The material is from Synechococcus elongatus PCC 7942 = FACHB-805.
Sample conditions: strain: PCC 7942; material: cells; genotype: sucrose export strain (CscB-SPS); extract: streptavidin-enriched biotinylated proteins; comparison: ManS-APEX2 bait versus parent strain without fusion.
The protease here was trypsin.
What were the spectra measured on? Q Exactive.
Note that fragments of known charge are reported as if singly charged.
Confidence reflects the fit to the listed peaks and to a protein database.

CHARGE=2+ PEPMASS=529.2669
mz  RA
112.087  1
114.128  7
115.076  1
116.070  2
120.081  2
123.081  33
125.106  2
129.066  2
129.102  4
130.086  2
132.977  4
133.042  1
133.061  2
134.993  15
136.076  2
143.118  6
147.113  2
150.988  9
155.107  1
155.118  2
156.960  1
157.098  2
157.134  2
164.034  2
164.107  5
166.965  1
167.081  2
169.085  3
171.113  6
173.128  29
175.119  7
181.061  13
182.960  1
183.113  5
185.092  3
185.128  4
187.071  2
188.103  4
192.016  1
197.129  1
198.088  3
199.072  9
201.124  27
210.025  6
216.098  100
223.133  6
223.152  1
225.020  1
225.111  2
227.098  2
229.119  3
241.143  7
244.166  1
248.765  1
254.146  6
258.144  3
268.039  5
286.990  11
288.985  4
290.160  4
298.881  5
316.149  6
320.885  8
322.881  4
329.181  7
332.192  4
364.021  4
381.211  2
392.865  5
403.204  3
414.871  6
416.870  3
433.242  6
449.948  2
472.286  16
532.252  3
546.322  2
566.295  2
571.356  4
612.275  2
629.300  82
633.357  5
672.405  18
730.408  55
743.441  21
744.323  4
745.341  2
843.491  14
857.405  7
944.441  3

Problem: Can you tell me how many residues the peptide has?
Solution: Length: 9 residues.

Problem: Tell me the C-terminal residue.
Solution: Arginine, written R.

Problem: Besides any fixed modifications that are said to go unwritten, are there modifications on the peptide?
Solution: No.

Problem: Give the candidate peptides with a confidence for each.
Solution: LSLDPENNR
Conf.: confident, 99%

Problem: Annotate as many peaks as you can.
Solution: 112.087 imm R-NH3, 173.128 a2, 175.119 y1, 183.113 b2-H2O, 201.124 b2, 316.149 SLD internal, 403.204 y3, 532.252 y4, 612.275 y5-NH3, 629.300 y5, 744.323 y6, 857.405 y7, 944.441 y8

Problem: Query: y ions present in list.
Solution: y1, y3, y4, y5, y6, y7 and y8.